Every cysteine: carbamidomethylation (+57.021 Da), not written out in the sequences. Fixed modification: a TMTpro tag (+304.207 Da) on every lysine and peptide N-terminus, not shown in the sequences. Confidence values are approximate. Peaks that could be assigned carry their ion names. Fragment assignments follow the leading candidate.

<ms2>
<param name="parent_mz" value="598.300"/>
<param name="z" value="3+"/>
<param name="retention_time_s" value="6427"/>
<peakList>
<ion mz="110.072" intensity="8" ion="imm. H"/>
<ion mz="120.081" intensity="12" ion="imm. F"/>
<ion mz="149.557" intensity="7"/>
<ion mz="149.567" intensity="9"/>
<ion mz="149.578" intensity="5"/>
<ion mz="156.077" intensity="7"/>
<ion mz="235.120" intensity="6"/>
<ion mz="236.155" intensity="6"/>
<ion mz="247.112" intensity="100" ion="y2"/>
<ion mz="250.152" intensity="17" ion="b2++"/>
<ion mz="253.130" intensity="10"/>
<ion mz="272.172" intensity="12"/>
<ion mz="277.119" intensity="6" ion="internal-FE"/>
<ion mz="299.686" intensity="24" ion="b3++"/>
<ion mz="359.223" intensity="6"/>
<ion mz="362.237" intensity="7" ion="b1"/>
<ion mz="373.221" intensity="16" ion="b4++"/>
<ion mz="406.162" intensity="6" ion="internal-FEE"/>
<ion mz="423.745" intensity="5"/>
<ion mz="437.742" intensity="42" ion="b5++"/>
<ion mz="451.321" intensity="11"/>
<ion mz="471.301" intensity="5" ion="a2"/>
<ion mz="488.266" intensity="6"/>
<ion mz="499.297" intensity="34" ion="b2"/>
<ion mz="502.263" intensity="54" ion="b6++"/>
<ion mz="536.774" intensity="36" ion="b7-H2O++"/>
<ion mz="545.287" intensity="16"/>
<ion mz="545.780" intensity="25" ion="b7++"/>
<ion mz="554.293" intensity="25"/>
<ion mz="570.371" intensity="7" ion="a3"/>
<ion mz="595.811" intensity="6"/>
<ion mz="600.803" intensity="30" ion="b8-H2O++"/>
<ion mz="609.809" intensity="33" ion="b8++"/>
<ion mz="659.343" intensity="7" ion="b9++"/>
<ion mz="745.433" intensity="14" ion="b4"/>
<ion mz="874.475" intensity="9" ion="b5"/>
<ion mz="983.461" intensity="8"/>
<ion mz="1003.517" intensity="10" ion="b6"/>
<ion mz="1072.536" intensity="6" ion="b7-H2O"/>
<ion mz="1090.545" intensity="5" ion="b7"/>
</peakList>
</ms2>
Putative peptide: GHVFEESQVAGTPM (prob. 0.99)
Monoisotopic mass: 1791.8786 Da
Matched intensity: 78%
Protein: Elongation factor 2 (Eef2, P58252)
Precursor neutral mass: 1791.878 Da
Cleavage: one end was not made by the enzyme

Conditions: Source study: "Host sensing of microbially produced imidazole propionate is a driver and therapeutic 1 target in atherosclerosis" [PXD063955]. Origin (species): Mus musculus. Proteins were digested with trypsin. Instrument used: Orbitrap Fusion. Fragmentation used: HCD.